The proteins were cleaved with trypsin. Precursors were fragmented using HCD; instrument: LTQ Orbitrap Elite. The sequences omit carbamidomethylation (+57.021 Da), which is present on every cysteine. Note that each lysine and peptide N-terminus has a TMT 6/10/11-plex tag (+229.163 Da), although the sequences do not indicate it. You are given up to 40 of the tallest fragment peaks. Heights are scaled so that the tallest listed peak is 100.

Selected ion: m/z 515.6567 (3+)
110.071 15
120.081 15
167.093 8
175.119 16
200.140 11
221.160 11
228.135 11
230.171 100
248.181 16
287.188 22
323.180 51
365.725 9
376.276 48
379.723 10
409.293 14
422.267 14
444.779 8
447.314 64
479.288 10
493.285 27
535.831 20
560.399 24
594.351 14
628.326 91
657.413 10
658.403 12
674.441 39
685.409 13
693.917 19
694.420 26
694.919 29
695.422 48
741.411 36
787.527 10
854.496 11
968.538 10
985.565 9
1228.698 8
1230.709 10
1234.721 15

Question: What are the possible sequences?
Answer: {"SGRDLINLAK": 0.99}

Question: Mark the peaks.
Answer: 200.140 (internal IN-CO), 228.135 (internal IN), 230.171 (cleaved tag), 323.180 (b4++), 376.276 (y1+), 379.723 (b5++), 447.314 (y2+), 493.285 (b7++), 560.399 (y3+), 628.326 (b4-NH3+), 657.413 (y4-NH3+), 674.441 (y4+), 741.411 (b5-NH3+), 787.527 (y5+), 854.496 (b6-NH3+), 968.538 (b7-NH3+), 985.565 (b7+)